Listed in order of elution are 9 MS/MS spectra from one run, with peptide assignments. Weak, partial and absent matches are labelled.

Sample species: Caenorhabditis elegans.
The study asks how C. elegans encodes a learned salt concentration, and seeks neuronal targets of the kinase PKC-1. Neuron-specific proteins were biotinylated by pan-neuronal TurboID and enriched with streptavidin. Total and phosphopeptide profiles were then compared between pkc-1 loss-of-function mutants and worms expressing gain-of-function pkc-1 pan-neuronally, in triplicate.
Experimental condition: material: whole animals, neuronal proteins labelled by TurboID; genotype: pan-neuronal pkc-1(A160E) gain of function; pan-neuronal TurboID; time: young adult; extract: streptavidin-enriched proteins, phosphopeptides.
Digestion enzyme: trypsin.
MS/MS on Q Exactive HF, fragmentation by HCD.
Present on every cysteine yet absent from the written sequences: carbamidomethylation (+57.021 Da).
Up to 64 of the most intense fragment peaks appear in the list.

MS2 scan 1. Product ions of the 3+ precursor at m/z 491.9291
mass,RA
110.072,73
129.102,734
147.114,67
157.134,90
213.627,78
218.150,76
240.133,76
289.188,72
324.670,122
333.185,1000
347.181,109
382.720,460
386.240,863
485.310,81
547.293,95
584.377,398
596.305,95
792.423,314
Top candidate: KPETAS(ph)PVVVPAAK 0.90; alternatively KPET(ph)ASPVVVPAAK 0.10
The fragments leave the site open.
What each peak is, assuming the first: 129.102 = y1-H2O | 147.114 = y1 | 218.150 = y2 | 240.133 = internal-PAA | 289.188 = y3 | 347.181 = b7-H3PO4 2+ | 386.240 = y4 | 485.310 = y5 | 584.377 = y6 | 596.305 = b6-H3PO4 | 792.423 = b8-H3PO4

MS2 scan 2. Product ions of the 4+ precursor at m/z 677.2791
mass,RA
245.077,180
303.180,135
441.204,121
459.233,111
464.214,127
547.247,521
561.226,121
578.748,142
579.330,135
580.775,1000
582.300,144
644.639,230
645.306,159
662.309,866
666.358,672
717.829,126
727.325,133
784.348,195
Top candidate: EKRADS(ph)EENDEYGGENHSFSAVR 0.90
What each peak is: 245.077 = internal-DE | 459.233 = y8 2+ | 464.214 = b8-H3PO4 2+ | 561.226 = b9-H2O 2+ | 578.748 = b10-H3PO4 2+ | 579.330 = y5 | 580.775 = y11 2+ | 582.300 = b5-H2O | 662.309 = y12 2+ | 666.358 = y6 | 717.829 = y13-H2O 2+ | 784.348 = y14 2+

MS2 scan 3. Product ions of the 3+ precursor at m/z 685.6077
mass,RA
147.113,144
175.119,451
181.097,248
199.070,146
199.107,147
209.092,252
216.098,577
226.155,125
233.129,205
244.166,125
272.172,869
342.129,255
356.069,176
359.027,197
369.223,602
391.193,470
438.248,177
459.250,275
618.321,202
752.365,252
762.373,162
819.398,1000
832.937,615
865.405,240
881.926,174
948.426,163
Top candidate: SQNS(ph)M(ox)TFSQEGGSNLSER 0.35; alternatively SQNSM(ox)TFS(ph)QEGGSNLSER 0.30; alternatively SQNSM(ox)T(ph)FSQEGGSNLSER 0.25
The fragments leave the site open.
What each peak is, assuming the first: 175.119 = y1 | 199.070 = b2-NH3 | 216.098 = b2 | 391.193 = y3 | 618.321 = y5 | 762.373 = y7 | 819.398 = y8

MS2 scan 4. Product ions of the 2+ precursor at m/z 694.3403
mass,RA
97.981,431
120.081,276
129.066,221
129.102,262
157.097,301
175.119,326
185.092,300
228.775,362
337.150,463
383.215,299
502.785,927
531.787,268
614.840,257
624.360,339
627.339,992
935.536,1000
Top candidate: SPTS(ph)PTLLQHAR 0.95
What each peak is: 157.097 = a2 | 175.119 = y1 | 185.092 = b2 | 383.215 = y3 | 502.785 = y9-H3PO4 2+ | 624.360 = y5 | 935.536 = y8

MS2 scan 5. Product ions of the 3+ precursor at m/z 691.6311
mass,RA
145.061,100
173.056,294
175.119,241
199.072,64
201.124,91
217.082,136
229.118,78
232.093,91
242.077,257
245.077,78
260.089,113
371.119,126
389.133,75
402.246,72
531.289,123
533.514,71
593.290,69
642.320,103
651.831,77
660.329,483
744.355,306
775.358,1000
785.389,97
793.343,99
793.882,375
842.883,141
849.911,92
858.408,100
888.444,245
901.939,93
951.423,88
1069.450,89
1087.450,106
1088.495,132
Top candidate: DGSEVSRSS(ph)AEIDEENLR 0.45; alternatively DGSEVSRS(ph)SAEIDEENLR 0.35; alternatively DGSEVS(ph)RSSAEIDEENLR 0.20
The fragments leave the site open.
What each peak is, assuming the first: 145.061 = a2 | 173.056 = b2 | 175.119 = y1 | 199.072 = internal-SE-H2O | 201.124 = internal-EV-CO | 217.082 = internal-SE | 229.118 = internal-EV | 232.093 = a3 | 242.077 = b3-H2O | 245.077 = internal-DE | 260.089 = b3 | 371.119 = b4-H2O | 389.133 = b4 | 402.246 = y3 | 531.289 = y4 | 642.320 = y5-H2O | 660.329 = y5 | 744.355 = y13-H3PO4 2+ | 775.358 = y6 | 793.343 = y13 2+ | 842.883 = y14 2+ | 858.408 = y15-H3PO4 2+ | 888.444 = y7 | 901.939 = y16-H3PO4 2+

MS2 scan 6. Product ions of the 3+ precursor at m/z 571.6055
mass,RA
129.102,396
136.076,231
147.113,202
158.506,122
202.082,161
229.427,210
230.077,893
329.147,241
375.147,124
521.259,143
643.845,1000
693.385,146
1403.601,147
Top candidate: NDVPS(ph)RPSSVANYVK 0.30; alternatively NDVPSRPS(ph)SVANYVK 0.30; alternatively NDVPSRPSS(ph)VANYVK 0.25
The fragments leave the site open.
What each peak is, assuming the first: 129.102 = y1-H2O | 136.076 = imm. Y | 147.113 = y1 | 202.082 = a2 | 230.077 = b2 | 329.147 = b3 | 375.147 = b6 2+ | 643.845 = y12-H3PO4 2+ | 693.385 = y6

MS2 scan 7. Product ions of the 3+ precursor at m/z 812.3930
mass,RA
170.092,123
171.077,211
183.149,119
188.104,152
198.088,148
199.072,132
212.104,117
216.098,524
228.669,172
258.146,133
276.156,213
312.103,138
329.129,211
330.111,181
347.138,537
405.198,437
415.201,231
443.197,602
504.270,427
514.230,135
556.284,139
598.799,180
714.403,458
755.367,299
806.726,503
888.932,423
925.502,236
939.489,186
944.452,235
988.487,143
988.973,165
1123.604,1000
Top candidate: QSMLAQGTGRTT(ph)PTPNPIVEEK 0.75; alternatively QSMLAQGTGRT(ph)TPTPNPIVEEK 0.15; alternatively QSMLAQGT(ph)GRTTPTPNPIVEEK 0.10
The fragments leave the site open.
What each peak is, assuming the first: 188.104 = a2 | 198.088 = b2-H2O | 199.072 = b2-NH3 | 212.104 = internal-PN | 216.098 = b2 | 258.146 = y2-H2O | 276.156 = y2 | 329.129 = b3-H2O | 330.111 = b3-NH3 | 347.138 = b3 | 405.198 = y3 | 443.197 = b4-NH3 | 504.270 = y4 | 514.230 = b5-NH3 | 714.403 = y6 | 806.726 = precursor-NH3 3+ | 888.932 = y16 2+ | 925.502 = y8 | 939.489 = y18-H3PO4 2+ | 944.452 = y17-NH3 2+ | 988.487 = y18 2+ | 1123.604 = y10

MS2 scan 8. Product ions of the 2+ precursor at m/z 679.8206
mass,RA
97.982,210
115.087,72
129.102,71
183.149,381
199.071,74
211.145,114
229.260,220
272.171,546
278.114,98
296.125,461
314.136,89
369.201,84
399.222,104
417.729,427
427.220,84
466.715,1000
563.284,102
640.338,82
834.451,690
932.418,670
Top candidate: ESPLPPEIGS(ph)PR 0.90
What each peak is: 183.149 = internal-PL-CO | 199.071 = b2-H2O | 211.145 = internal-PL | 272.171 = y2 | 296.125 = b3-H2O | 314.136 = b3 | 369.201 = y7-H3PO4 2+ | 399.222 = a4 | 417.729 = y8-H3PO4 2+ | 427.220 = b4 | 466.715 = y8 2+ | 640.338 = y6-H3PO4 | 834.451 = y8-H3PO4 | 932.418 = y8

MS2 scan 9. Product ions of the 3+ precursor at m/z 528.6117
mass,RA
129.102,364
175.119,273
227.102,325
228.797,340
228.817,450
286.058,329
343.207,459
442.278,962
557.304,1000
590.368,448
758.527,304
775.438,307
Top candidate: KLPT(ph)PAPELDVPAR 0.90
What each peak is: 175.119 = y1 | 227.102 = internal-PE | 343.207 = y3 | 442.278 = y4 | 557.304 = y5 | 590.368 = b6-H3PO4